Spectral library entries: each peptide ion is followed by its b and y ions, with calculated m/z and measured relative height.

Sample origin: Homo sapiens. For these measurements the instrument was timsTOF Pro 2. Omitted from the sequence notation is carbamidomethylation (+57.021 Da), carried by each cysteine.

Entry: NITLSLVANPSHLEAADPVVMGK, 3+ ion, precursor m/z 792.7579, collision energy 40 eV
228.134 ... 290 b(2)+
329.182 ... 256 b(3)+
335.175 ... 171 y(3)+
434.243 ... 300 y(4)+
442.266 ... 236 b(4)+
529.298 ... 188 b(5)+
533.312 ... 200 y(5)+
565.300 ... 200 y(11)++
630.364 ... 999 y(6)+
633.829 ... 305 y(12)++
677.345 ... 382 y(13)++
725.872 ... 546 y(14)++
741.451 ... 246 b(7)+
745.391 ... 173 y(7)+
745.404 ... 129 b(14)++
782.893 ... 253 y(15)++
816.428 ... 324 y(8)+
816.441 ... 310 b(16)++
818.412 ... 453 y(16)++
867.946 ... 192 y(17)++
887.466 ... 185 y(9)+
922.481 ... 190 b(18)++
924.488 ... 24 y(18)++
968.004 ... 336 y(19)++
1016.508 ... 197 y(10)+
1021.549 ... 224 b(20)++
1023.583 ... 180 b(10)+
1024.546 ... 183 y(20)++
1075.070 ... 244 y(21)++
1115.580 ... 283 b(22)++
1129.592 ... 129 y(11)+
1131.612 ... 51 y(22)++
1266.651 ... 100 y(12)+
1353.683 ... 58 y(13)+
1450.736 ... 58 y(14)+
1564.779 ... 188 y(15)+
1635.816 ... 132 y(16)+

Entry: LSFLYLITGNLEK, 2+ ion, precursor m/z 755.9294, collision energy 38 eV
348.192 ... 943 b(3)+
389.239 ... 437 y(3)+
461.276 ... 473 b(4)+
503.282 ... 339 y(4)+
560.304 ... 450 y(5)+
624.339 ... 529 b(5)+
661.352 ... 999 y(6)+
737.423 ... 348 b(6)+
774.436 ... 756 y(7)+
850.507 ... 171 b(7)+
887.520 ... 618 y(8)+
1050.583 ... 575 y(9)+
1163.667 ... 335 y(10)+
1310.735 ... 184 y(11)+
1397.767 ... 66 y(12)+

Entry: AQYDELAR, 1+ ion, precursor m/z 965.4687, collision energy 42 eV
359.240 ... 396 y(3)+
478.193 ... 460 b(4)+
488.283 ... 999 y(4)+
607.236 ... 454 b(5)+
766.373 ... 623 y(6)+

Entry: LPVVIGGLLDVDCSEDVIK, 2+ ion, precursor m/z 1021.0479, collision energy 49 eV
211.144 ... 359 b(2)+
260.197 ... 179 y(2)+
310.213 ... 573 b(3)+
359.265 ... 271 y(3)+
409.281 ... 999 b(4)+
474.292 ... 124 y(4)+
522.365 ... 899 b(5)+
579.386 ... 494 b(6)+
603.335 ... 501 y(5)+
636.408 ... 789 b(7)+
690.367 ... 412 y(6)+
749.492 ... 575 b(8)+
850.398 ... 417 y(7)+
862.576 ... 668 b(9)+
965.424 ... 541 y(8)+
977.603 ... 543 b(10)+
1064.493 ... 324 y(9)+
1076.671 ... 168 b(11)+
1179.520 ... 423 y(10)+
1191.698 ... 91 b(12)+
1292.604 ... 163 y(11)+
1351.729 ... 207 b(13)+
1405.688 ... 346 y(12)+
1438.761 ... 110 b(14)+
1462.709 ... 71 y(13)+
1519.731 ... 417 y(14)+
1567.804 ... 82 b(15)+
1632.815 ... 121 y(15)+

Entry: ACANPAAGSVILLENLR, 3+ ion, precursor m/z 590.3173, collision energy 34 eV
232.075 ... 37 b(2)+
266.148 ... 23 y(4)++
288.203 ... 42 y(2)+
303.112 ... 18 b(3)+
379.232 ... 59 y(6)++
402.246 ... 200 y(3)+
417.155 ... 292 b(4)+
435.774 ... 48 y(7)++
514.208 ... 189 b(5)+
531.289 ... 591 y(4)+
557.335 ... 3 y(10)++
585.245 ... 280 b(6)+
644.373 ... 918 y(5)+
656.282 ... 150 b(7)+
676.898 ... 34 y(13)++
713.304 ... 95 b(8)+
757.457 ... 999 y(6)+
800.336 ... 139 b(9)+
849.454 ... 14 y(16)++
870.541 ... 632 y(7)+
899.404 ... 140 b(10)+
969.609 ... 104 y(8)+
1012.488 ... 63 b(11)+
1056.641 ... 66 y(9)+
1113.663 ... 94 y(10)+
1125.572 ... 24 b(12)+
1184.700 ... 70 y(11)+
1255.737 ... 34 y(12)+
1352.790 ... 25 y(13)+

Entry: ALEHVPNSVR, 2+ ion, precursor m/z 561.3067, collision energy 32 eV
314.171 ... 54 b(3)+
451.230 ... 174 b(4)+
475.262 ... 66 y(4)+
550.298 ... 85 b(5)+
572.315 ... 999 y(5)+
671.383 ... 166 y(6)+
808.442 ... 107 y(7)+
848.426 ... 33 b(8)+
937.485 ... 107 y(8)+
947.495 ... 28 b(9)+

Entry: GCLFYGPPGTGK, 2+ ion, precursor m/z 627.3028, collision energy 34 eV
331.143 ... 374 b(3)+
362.203 ... 447 y(4)+
459.256 ... 447 y(5)+
478.212 ... 430 b(4)+
556.309 ... 497 y(6)+
613.330 ... 999 y(7)+
641.275 ... 301 b(5)+
776.394 ... 837 y(8)+
923.462 ... 575 y(9)+
1036.546 ... 413 y(10)+
1050.471 ... 597 b(10)+

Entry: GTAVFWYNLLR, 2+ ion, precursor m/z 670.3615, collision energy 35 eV
230.114 ... 452 b(3)+
329.182 ... 502 b(4)+
515.330 ... 673 y(4)+
678.393 ... 999 y(5)+
864.473 ... 316 y(6)+
1011.541 ... 397 y(7)+
1110.609 ... 281 y(8)+